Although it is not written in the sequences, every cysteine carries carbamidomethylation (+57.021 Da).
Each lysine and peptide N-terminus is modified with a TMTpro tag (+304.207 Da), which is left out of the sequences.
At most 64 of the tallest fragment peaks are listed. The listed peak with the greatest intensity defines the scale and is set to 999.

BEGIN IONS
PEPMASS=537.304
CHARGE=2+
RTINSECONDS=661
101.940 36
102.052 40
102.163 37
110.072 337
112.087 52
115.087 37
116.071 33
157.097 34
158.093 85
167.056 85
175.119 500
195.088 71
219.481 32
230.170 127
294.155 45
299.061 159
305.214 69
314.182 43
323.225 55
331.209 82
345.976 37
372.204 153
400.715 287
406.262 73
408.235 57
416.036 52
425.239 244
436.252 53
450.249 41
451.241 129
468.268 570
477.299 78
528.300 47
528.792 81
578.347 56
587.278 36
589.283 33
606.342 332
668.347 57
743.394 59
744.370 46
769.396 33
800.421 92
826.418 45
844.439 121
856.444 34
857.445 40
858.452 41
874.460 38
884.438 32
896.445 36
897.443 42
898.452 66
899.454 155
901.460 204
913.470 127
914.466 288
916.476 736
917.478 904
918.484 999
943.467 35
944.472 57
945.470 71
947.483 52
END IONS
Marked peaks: 175.12: y1 +R, 331.21: y3 +GV, 468.27: y4 +H, 668.35: y6 +AE, 406.26: b1 +T, 477.30: b2 +A, 606.34: b3 +E, 743.39: b4 +H, 372.20: b4++, 800.42: b5 +G, 400.72: b5++, 450.25: b6++ +V, 158.09: y1-NH3, 314.18: y3-NH3, 451.24: y4-NH3, 578.35: a3, 528.30: parent-H2O++, 528.79: parent-NH3++, 294.16: int HGV, 110.07: imm. H, 112.09: imm. R-NH3, 305.21: tag ion
Sequence: TAEHGVR (confident)
PTMs: only the fixed ones; Chemical formula: C39[13C]7H77N13[15N]2O14; Share of listed intensity explained: 37%; Bond coverage: 6 of 6; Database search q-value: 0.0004; Stretches of unproven order: none

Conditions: The sample was sourced from Arabidopsis thaliana. Conditions of this sample: material: seedlings; medium: MS solid medium. Peptides were generated by digestion with trypsin. Spectra were recorded on Q Exactive HF using HCD fragmentation.